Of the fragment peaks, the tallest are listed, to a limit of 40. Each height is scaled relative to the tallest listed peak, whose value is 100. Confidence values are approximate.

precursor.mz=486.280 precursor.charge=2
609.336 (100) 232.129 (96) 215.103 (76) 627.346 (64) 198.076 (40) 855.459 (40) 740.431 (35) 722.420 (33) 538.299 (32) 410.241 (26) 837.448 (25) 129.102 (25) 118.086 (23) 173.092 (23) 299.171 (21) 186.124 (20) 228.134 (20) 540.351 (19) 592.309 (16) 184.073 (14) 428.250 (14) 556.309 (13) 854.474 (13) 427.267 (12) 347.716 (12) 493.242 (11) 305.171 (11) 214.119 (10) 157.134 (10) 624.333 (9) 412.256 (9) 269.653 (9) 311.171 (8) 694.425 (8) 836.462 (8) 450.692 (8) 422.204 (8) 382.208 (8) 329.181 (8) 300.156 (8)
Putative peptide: EAKVQAINV
Estimated confidence: 99%
Modified residues: none
Elemental formula: C42H74N12O14
Theoretical neutral mass: 970.5447 Da
Protein match: EF-hand domain-containing protein D2 (EFHD2, Q96C19)
Protein's organism: Homo sapiens
Measured neutral mass: 970.545 Da
Fragment matches: 118.086 y1 | 173.092 a2 | 214.119 y2-18 | 215.103 y2-17 | 228.134 internal VQ | 232.129 y2 | 269.653 b5-18^2+ | 299.171 internal VQA | 305.171 b6-18^2+ | 311.171 b3-18 | 329.181 b3 | 410.241 b4-18 | 412.256 internal VQAI | 427.267 internal AKVQ | 428.250 b4 | 538.299 b5-18 | 556.309 b5 | 609.336 b6-18 | 627.346 b6 | 722.420 b7-18 | 740.431 b7 | 836.462 b8-18 | 837.448 b8-17 | 854.474 b8

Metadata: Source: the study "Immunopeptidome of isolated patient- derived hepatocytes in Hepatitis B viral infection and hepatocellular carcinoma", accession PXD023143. The sample analysed here came from Homo sapiens. The sample: extract: HLA-I bound peptides (immunoprecipitation). There was no protease digestion in this experiment. Instrument: Orbitrap Fusion Lumos (fragmentation by HCD).